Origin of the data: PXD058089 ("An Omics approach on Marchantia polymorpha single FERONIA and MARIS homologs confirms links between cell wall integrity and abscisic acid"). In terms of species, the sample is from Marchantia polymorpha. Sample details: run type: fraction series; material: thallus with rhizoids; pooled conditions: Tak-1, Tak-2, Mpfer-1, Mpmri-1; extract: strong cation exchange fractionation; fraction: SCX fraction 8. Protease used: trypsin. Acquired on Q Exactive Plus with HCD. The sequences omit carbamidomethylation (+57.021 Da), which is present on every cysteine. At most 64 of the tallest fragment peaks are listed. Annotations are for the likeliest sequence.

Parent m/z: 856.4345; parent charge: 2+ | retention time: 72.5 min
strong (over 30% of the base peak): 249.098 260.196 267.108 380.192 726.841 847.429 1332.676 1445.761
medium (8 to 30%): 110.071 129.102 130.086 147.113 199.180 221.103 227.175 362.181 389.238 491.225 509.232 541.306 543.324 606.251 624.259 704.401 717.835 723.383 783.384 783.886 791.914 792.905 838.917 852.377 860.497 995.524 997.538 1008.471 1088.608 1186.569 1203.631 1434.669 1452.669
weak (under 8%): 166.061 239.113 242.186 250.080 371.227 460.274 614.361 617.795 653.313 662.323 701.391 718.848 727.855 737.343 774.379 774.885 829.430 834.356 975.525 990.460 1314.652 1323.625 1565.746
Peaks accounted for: 847.43 [p-H2O^2], 267.11 [b2], 249.10 [b2-H2O], 380.19 [b3], 260.20 [y2], 1445.76 [y12], 1332.68 [y11], 726.84 [b12^2], 147.11 [y1], 860.50 [y7], 791.91 [y13^2], 1203.63 [y10], 717.84 [b12-H2O^2], 1452.67 [b12], 362.18 [b3-H2O], 129.10 [y1-H2O], 1088.61 [y9], 783.89 [b13^2 13C], 783.38 [b13^2], 704.40 [y6], 723.38 [y12^2], 130.09 [y1-NH3], 606.25 [b5-H2O], 624.26 [b5], 1434.67 [b12-H2O], 509.23 [b4], 1008.47 [b8], 852.38 [b7], 389.24 [y3], 491.23 [b4-H2O], 110.07 [imm H], 975.53 [y8], 460.27 [y4], 834.36 [b7-H2O], 371.23 [y3-H2O], 774.89 [b13-H2O^2 13C], 1565.75 [b13], 1314.65 [y11-H2O], 662.32 [b11^2], 774.38 [b13-H2O^2], 239.11 [a2], 617.80 [b10-H2O^2], 737.34 [b6], 1323.63 [b11], 990.46 [b8-H2O], 653.31 [b11-H2O^2], 242.19 [y2-H2O]
Peptide: EHLEDLDRPFAELK [0.99]
Calculated mass: 1710.8577 Da; Backbone bonds with an ion: 12 of 13; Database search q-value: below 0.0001; Precursor neutral mass: 1710.854 Da